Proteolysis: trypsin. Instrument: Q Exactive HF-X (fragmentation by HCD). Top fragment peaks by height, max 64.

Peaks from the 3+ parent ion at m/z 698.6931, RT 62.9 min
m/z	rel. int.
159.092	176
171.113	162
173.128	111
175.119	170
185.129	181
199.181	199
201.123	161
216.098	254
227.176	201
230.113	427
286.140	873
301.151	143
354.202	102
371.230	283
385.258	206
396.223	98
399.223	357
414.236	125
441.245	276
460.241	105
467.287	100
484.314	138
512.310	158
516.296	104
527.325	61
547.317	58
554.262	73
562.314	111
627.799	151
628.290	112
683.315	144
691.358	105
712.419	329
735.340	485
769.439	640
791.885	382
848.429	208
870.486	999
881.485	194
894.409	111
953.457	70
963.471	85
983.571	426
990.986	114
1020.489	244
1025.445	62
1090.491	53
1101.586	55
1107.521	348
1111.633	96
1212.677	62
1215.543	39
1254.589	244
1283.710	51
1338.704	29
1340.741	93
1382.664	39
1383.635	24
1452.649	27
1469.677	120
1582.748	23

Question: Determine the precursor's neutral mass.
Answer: 2093.057 Da, obtained as 3 × (m/z − 1.00728).

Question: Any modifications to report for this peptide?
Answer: Modifications to report: none.

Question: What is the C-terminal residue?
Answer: Lysine (K).

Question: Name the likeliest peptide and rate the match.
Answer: LGDLLISQFSGSNAEQMRK (confidence 0.99)

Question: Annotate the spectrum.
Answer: 171.113 (b2), 173.128 (internal-IS-CO), 199.181 (internal-LL-CO), 201.123 (internal-IS), 216.098 (internal-SQ), 227.176 (internal-LL), 286.140 (b3), 371.230 (a4), 399.223 (b4), 484.314 (a5), 512.310 (b5), 554.262 (y10^2), 562.314 (y4), 627.799 (y11^2), 683.315 (y12-NH3^2), 691.358 (y5), 712.419 (b7), 735.340 (y13^2), 791.885 (y14^2), 848.429 (y15^2), 963.471 (y8), 990.986 (y18^2), 1020.489 (y9), 1090.491 (y10-NH3), 1107.521 (y10), 1254.589 (y11), 1382.664 (y12), 1452.649 (y13-NH3), 1469.677 (y13), 1582.748 (y14)
Likely co-fragmented peptide: LATQLTGPVMPIR (2+), giving 175.119 (y1), 185.129 (b2), 385.258 (y3), 414.236 (b4), 516.296 (y4), 769.439 (y7), 870.486 (y8), 983.571 (y9), 1111.633 (y10), 1212.677 (y11), 1283.710 (y12)